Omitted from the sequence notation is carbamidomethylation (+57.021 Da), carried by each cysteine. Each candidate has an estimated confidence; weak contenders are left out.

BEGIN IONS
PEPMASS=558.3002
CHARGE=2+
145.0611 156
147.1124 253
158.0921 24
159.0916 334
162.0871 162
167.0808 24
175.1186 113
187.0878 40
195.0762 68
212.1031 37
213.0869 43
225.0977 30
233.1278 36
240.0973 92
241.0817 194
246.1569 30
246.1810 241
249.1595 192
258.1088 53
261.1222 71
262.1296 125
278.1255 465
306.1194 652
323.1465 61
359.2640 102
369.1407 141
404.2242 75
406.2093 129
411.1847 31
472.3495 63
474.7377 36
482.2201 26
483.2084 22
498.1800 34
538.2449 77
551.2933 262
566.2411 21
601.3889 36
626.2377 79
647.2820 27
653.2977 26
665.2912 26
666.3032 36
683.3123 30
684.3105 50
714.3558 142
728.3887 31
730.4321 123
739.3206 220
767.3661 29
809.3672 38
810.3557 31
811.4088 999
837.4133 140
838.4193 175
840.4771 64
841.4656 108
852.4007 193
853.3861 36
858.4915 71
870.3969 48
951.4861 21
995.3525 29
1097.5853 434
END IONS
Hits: {"QEQEELIVK": "secure"}
Elemental formula: C48H82N12O18
Monoisotopic mass: 1114.5870 Da
Matched intensity: 27%
Backbone bonds with an ion: 7 of 8
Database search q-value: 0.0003
Species: Caenorhabditis elegans
Neutral mass: 1114.586 Da
Order not shown by the fragments: Q1-E2
Marked peaks: 147.1124 = y(1), 246.1810 = y(2), 359.2640 = y(3), 472.3495 = y(4), 601.3889 = y(5), 730.4321 = y(6), 858.4915 = y(7), 258.1088 = b(2), 840.4771 = y(7)-18, 841.4656 = y(7)-17, 240.0973 = b(2)-18, 241.0817 = b(2)-17, 369.1407 = b(3)-17, 498.1800 = b(4)-17, 626.2377 = b(5)-18, 739.3206 = b(6)-18, 852.4007 = b(7)-18, 853.3861 = b(7)-17

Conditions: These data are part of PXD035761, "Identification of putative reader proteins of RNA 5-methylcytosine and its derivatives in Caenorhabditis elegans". Species sampled: Caenorhabditis elegans. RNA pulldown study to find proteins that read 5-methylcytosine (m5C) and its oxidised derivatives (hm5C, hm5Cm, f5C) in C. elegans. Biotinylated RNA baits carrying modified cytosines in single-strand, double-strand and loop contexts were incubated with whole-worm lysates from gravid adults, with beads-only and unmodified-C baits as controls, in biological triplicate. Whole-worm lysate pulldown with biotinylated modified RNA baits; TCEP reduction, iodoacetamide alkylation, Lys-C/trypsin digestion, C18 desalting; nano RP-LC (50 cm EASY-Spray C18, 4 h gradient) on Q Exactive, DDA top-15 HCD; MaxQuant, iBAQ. Sample details: material: whole worm lysate, RNA bait pulldown; time: gravid adult; medium: NGM plates with E. coli HB101. Protein digestion was performed with trypsin. Mass spectrometer: Q Exactive. Peaks come from MaxQuant's processed lists, in which most multiply charged fragments are given as 1+.